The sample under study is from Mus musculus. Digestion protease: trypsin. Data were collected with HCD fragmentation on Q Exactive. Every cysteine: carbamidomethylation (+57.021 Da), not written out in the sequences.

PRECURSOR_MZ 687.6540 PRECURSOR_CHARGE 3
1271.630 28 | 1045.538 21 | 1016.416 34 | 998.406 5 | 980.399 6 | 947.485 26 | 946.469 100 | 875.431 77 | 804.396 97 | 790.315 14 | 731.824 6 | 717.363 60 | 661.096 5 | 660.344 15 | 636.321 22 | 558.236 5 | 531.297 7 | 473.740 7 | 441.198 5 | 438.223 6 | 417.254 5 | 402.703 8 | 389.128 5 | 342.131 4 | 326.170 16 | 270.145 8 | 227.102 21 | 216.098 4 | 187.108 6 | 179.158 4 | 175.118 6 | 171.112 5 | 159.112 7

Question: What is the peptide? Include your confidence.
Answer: {"VSTNGSEDPEVAASGENK[GG]R": 0.99}

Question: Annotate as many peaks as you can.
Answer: y1 at 175.118 | y2 at 417.254 | y3 at 531.297 | y4 at 660.344 | y5 at 717.363 | y6 at 804.396 | y6++ at 402.703 | y7 at 875.431 | y7++ at 438.223 | y8 at 946.469 | y8++ at 473.740 | y9 at 1045.538 | y11 at 1271.630 | y11++ at 636.321 | b2 at 187.108 | b8 at 790.315 | b10 at 1016.416 | b3-H2O at 270.145 | b10-H2O at 998.406 | a2 at 159.112 | internal-VA at 171.112 | internal-TN at 216.098 | internal-PE at 227.102 | internal-PEV at 326.170 | internal-EDP at 342.131 | internal-GSED at 389.128 | internal-DPEV at 441.198

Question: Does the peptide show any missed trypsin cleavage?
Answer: No, none.